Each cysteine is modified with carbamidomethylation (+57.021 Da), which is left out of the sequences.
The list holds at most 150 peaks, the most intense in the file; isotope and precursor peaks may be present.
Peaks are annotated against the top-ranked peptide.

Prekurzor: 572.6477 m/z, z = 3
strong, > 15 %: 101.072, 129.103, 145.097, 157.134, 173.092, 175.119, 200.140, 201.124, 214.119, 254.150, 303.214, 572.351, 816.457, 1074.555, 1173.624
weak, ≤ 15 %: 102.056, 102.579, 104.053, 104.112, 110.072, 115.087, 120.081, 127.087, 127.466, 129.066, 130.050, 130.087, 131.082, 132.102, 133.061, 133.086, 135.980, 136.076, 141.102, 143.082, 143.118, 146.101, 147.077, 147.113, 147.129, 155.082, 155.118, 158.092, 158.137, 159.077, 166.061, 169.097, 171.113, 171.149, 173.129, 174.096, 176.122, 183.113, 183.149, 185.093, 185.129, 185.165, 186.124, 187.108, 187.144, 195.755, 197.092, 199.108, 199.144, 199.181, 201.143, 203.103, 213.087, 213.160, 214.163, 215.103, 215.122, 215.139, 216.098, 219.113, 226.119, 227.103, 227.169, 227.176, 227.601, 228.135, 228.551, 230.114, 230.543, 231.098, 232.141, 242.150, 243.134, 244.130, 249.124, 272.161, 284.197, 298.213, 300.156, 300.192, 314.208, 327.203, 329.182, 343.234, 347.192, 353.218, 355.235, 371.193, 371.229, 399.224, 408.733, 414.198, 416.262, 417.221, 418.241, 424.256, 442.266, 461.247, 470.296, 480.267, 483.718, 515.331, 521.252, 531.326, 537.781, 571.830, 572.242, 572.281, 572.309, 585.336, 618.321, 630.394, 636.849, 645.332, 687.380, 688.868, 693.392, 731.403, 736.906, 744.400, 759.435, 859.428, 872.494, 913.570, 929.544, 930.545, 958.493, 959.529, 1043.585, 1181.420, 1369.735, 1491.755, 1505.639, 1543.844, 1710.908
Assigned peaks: 175.119 (y1); 416.262 (y3); 515.331 (y4); 687.380 (y6); 872.494 (y8); 959.529 (y9); 480.267 (y9 2+); 1074.555 (y10); 537.781 (y10 2+); 1173.624 (y11); 636.849 (y12 2+); 693.392 (y13 2+); 736.906 (y14 2+); 1543.844 (y15); 173.092 (b2); 244.130 (b3); 158.092 (y1-NH3); 155.082 (b2-H2O); 226.119 (b3-H2O); 145.097 (a2); 230.114 (internal AAS); 254.150 (internal ASL-H2O); 272.161 (internal ASL); 300.192 (internal SLV); 371.229 (internal ASLV); 101.072 (imm(Q)); 146.101 (a2 isotope); 174.096 (b2 isotope); 176.122 (y1 isotope)
First choice: TAASLVVDSGKDGVQIR (0.99)
Chemical formula: C72H126N22O26
Theoretical neutral mass: 1714.9214 Da
Error: -0.1 ppm
Matched intensity: 36%
Backbone bonds with an ion: 12 of 16
Protein match: G patch domain-containing protein 4 (Gpatch4, Q3TFK5)

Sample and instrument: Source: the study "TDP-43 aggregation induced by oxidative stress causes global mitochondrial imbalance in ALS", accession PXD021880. Sample source (organism): Mus musculus. Digested with trypsin. Measured on Q Exactive HF. The software merged each recognised isotope cluster into one peak at charge 1.